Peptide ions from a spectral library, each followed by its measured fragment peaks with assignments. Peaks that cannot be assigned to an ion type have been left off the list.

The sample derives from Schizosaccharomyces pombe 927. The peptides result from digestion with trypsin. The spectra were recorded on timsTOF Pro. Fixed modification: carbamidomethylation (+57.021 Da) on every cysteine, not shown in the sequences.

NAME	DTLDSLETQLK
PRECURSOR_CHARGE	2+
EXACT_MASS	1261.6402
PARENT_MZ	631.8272
      m/z   rel_int       Ion
-----------------------------
  818.460       100        y7
  618.348        63        y5
  934.490        61   y8 iso1
  933.494        52        y8
  445.195        42        b4
  489.303        40        y4
  731.435        33        y6
  472.244        18 LETQ internal
 1046.576        17        y9
  316.151        16 LDS internal
  388.261        16        y3
  915.474        14    y8-H2O
  343.200        14 TQL internal
  417.202        12        a4
  431.215         9 SLET internal
  260.194         8        y2
  467.244         8      y8++
  565.307         8 y10-H2O++
  371.223         7    y3-NH3
  627.301         7    b6-H2O
  622.811         6 precursor-H2O++
  713.420         6    y6-H2O
  400.727         6  y7-H2O++
  600.328         5    y5-H2O
Certainty: high, 99%

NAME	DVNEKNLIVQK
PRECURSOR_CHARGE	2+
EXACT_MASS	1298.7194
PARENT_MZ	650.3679
      m/z   rel_int       Ion
-----------------------------
  813.399       100        b7
  682.323        48    b6-H2O
  600.416        44        y5
  458.186        43        b4
 1025.577        41        b9
  586.293        35        b5
  477.781        31  y8-NH3++
  842.555        31        y7
  785.427        30        a7
  971.595        24        y8
 1085.640        14        y9
  258.144         5    y2-NH3
Certainty: high, 99%

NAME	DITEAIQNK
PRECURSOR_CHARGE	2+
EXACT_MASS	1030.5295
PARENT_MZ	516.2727
      m/z   rel_int       Ion
-----------------------------
  803.420       100        y7
  573.332        48        y5
  371.203        47    y3-H2O
  502.297        35        y4
  389.210        31        y3
  702.374        21        y6
  786.404        18    y7-NH3
  684.372        12    y6-H2O
  785.414         9    y7-H2O
  867.426         9    b8-H2O
  372.184         9    y3-NH3
Certainty: high, 99%